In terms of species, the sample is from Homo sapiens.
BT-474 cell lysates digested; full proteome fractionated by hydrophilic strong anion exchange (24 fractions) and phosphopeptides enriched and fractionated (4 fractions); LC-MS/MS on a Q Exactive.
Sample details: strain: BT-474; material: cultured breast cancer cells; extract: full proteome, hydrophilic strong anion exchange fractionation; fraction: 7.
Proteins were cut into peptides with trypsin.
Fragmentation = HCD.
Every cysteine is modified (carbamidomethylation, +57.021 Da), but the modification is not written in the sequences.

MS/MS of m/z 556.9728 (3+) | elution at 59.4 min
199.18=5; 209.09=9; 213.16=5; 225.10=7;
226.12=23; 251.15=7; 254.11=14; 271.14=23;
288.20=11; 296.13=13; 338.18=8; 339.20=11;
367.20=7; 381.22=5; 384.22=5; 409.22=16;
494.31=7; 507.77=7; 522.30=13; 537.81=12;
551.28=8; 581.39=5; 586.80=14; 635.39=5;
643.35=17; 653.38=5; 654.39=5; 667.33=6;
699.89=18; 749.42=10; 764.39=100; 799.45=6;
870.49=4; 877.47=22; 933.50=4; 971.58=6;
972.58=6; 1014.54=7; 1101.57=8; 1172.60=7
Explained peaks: 213.16 (internal VL), 225.10 (internal SH), 251.15 (internal HL), 254.11 (b2-17), 271.14 (b2), 288.20 (y2), 296.13 (internal ASH), 338.18 (internal SHL), 367.20 (b3-17), 384.22 (b3), 409.22 (internal IASH), 507.77 (y8^2), 551.28 (y9^2), 586.80 (y10^2), 643.35 (y11^2), 667.33 (y5), 699.89 (y12^2), 749.42 (y13^2), 764.39 (y6), 877.47 (y7), 1014.54 (y8), 1101.57 (y9), 1172.60 (y10)
Proposed sequence: (carb)-QVLIASHLPSYELR (confident, 99%)
Chemical formula: C75H121N21O22; Error: -1.8 ppm; Bonds covered: 10 of 13; Protein: Acetyl-CoA carboxylase 1 (ACACA, Q13085); Precursor neutral mass: 1667.897 Da; Residues whose order the peaks leave open: S10-E12, L13-R14